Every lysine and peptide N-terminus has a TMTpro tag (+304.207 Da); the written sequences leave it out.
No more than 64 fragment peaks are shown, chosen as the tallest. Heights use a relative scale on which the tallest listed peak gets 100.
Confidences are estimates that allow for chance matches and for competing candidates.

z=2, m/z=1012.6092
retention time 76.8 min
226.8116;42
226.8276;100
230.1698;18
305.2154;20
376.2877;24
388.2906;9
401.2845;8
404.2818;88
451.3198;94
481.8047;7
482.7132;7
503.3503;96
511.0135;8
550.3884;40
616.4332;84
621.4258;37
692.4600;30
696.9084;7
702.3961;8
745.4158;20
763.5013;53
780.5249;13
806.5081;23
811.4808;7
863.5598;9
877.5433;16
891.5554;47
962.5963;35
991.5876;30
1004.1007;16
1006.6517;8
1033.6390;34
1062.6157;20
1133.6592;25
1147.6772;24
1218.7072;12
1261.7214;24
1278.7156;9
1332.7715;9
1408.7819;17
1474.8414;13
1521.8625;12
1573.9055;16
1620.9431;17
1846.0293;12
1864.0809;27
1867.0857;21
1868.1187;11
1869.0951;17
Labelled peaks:
y(1) +K	451.3198
y(2) +V	550.3884
y(3) +A	621.4258
y(4) +A	692.4600
y(5) +N	806.5081
y(6) +A	877.5433
y(7) +N	991.5876
y(8) +A	1062.6157
y(9) +A	1133.6592
y(10) +Q	1261.7214
y(11) +F	1408.7819
y(12) +L	1521.8625
y(13) +V	1620.9431
b(1) +V	404.2818
b(2) +V	503.3503
b(3) +L	616.4332
b(4) +F	763.5013
b(5) +Q	891.5554
b(6) +A	962.5963
b(7) +A	1033.6390
b(8) +N	1147.6772
b(9) +A	1218.7072
b(10) +N	1332.7715
b(12) +AA	1474.8414
b(13) +V	1573.9055
a(1)	376.2877
precursor-NH3 2+	1004.1007
cleaved tag	305.2154
Possible peptides:
1. VVLFQAANANAAVK, probability 0.99
PTMs: only the fixed ones; Error: -1.8 ppm; Share of listed intensity explained: 72%; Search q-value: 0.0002; From protein: DUF4288 domain-containing protein (Bd1363, Q6MN97); Measured neutral mass: 2023.204 Da

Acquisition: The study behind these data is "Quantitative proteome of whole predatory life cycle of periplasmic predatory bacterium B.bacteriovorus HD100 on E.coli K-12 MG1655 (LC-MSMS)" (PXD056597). Source organism: Bdellovibrio bacteriovorus HD100. Recorded for this sample: strain: HD100 and K-12 MG1655; material: cell pellet; genotype: wild type; medium: Ca/HEPES buffer. Cleaved with trypsin. Acquisition was done on Orbitrap Fusion Lumos.